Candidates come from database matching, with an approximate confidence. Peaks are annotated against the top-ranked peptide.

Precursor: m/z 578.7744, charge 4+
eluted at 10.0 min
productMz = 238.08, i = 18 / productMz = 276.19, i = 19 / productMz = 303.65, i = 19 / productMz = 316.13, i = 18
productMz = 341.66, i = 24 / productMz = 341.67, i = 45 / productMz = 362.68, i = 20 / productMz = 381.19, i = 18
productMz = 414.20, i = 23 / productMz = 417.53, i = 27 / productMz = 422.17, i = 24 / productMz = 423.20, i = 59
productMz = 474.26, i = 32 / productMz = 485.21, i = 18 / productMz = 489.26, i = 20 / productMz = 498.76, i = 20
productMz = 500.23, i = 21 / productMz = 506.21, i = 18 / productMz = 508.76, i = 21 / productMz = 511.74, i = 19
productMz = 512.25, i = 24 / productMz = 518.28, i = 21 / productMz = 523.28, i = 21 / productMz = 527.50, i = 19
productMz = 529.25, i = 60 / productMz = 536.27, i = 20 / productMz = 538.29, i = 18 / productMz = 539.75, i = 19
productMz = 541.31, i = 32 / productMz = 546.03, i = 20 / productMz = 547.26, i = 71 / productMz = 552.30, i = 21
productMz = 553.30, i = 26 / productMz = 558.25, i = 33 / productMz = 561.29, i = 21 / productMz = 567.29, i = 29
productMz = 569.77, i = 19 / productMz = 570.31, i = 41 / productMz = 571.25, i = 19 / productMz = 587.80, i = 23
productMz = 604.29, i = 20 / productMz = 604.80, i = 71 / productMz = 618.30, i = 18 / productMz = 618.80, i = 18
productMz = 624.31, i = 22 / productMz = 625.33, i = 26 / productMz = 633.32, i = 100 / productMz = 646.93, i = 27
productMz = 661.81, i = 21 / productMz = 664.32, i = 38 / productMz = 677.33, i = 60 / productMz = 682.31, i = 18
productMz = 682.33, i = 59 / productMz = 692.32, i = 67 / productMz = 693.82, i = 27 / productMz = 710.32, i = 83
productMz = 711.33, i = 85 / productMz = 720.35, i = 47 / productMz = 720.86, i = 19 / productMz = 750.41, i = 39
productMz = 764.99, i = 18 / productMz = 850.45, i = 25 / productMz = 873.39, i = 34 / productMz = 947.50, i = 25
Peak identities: y5 = 541.31, y8 +THA = 850.45, y9 +P = 947.50, y9++ = 474.26, y11++ +SS = 561.29, y12++ +S = 604.80, y13++ +G = 633.32, y15++ +SS = 720.35, b4 = 547.26, b5 +Y = 710.32, b6 +Y = 873.39, y10-H2O++ = 508.76, y13-H2O++ = 624.31, b4-H2O = 529.25, b5-H2O = 692.32, a5 = 682.33, internal-SPTH = 423.20
Sequence: ENRFYYSSGSSSPTHAKSAHV, probability 90%
Chemical formula: C100H146N30O34
Matched intensity: 41%
Bonds covered: 9 of 20
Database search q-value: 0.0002
Protein: Claudin-11 (Cldn11, Q60771)
Position in protein: 187-207
Protein's organism: Mus musculus

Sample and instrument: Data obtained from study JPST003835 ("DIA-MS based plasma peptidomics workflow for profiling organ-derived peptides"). Derived from Mus musculus. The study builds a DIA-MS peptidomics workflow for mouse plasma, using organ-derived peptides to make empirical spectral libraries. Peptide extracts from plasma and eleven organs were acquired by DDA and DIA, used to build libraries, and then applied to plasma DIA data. Sample conditions: material: cerebellum; extract: endogenous peptide extract. The peptides under study were measured in the absence of a protease digestion step. Mass spectrometer: timsTOF HT.